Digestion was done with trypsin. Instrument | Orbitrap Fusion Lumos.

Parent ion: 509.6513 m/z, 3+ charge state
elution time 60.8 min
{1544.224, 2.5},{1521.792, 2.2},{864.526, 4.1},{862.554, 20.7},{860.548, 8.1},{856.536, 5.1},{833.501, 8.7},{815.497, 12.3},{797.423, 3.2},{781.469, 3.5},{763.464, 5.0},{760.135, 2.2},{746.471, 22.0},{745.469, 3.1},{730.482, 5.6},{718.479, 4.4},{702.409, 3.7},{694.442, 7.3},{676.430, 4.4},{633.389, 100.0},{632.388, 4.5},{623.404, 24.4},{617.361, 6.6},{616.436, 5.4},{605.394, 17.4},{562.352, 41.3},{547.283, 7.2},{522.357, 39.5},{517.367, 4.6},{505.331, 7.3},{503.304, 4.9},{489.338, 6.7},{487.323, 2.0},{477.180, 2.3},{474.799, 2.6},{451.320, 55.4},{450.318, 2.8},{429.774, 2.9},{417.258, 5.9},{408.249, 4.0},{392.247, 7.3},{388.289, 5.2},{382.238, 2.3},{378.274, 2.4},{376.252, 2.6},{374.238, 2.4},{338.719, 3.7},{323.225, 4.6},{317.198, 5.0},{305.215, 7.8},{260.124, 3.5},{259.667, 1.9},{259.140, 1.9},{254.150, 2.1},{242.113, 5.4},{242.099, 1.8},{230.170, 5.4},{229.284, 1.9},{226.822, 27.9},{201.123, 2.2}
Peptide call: [+304.2071]-SLGALSATAK[+304.2071]
Match confidence: 99%
Modifications: a TMTpro tag on the N-terminus and a TMTpro tag on K10; Chemical formula: C55[13C]14H121N13[15N]4O20; Calculated mass: 1525.9325 Da; Precursor error: -0.3 ppm; Share of listed intensity explained: 68%; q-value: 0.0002; Residues the ladder does not order: none
Fragment matches: 201.123: LS internal | 242.113: SAT-H2O internal | 260.124: SAT internal | 305.215: whole tag | 338.719: y4-H2O^2+ | 382.238: y5-H2O^2+ | 392.247: b1 | 451.320: y1 | 487.323: b2-H2O | 505.331: b2 | 522.357: y2 | 562.352: b3 | 605.394: y3-H2O | 623.404: y3 | 633.389: b4 | 676.430: y4-H2O | 694.442: y4 | 718.479: a5 | 746.471: b5 | 763.464: y5-H2O | 781.469: y5 | 815.497: b6-H2O | 833.501: b6